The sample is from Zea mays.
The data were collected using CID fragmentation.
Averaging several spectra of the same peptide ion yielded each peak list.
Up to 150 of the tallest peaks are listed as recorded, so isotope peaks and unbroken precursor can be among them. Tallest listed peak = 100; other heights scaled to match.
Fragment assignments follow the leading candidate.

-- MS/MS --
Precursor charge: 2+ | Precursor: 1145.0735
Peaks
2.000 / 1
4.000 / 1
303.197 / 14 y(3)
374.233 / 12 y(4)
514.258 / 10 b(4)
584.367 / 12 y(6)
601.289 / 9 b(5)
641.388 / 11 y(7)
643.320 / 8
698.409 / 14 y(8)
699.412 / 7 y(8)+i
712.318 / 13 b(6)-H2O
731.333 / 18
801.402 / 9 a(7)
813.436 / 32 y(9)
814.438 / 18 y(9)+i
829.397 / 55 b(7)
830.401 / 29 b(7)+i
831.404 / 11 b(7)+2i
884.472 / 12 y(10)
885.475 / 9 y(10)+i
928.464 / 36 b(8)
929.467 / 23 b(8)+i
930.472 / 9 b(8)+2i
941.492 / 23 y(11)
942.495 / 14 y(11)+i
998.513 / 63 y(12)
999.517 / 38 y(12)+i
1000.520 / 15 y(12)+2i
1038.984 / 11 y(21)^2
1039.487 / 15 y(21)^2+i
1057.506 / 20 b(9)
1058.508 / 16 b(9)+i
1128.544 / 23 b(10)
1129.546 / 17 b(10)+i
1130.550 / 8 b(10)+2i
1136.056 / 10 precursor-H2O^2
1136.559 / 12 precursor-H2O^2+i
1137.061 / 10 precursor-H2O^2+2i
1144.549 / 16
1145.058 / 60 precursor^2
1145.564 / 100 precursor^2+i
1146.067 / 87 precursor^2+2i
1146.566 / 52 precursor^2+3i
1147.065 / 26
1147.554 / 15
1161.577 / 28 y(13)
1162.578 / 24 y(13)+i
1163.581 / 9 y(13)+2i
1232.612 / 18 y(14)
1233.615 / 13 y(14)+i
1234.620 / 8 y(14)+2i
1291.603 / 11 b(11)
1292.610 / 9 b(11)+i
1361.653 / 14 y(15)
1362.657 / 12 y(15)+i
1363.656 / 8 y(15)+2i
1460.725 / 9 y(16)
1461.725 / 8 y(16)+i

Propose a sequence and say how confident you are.
VLWDSEVVEAYGGAN(+0.98)GGPLAGVK
Match confidence: confident

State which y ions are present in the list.
y3, y4, y6, y7, y8, y9, y10, y11, y12, y13, y14, y15, y16 and y21.

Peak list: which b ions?
b4, b5, b7, b8, b9, b10 and b11.

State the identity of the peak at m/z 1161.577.
m/z: 1161.577 | Ion: y(13) | Description: the last 13 residues (YGGANGGPLAGVK), charge 1+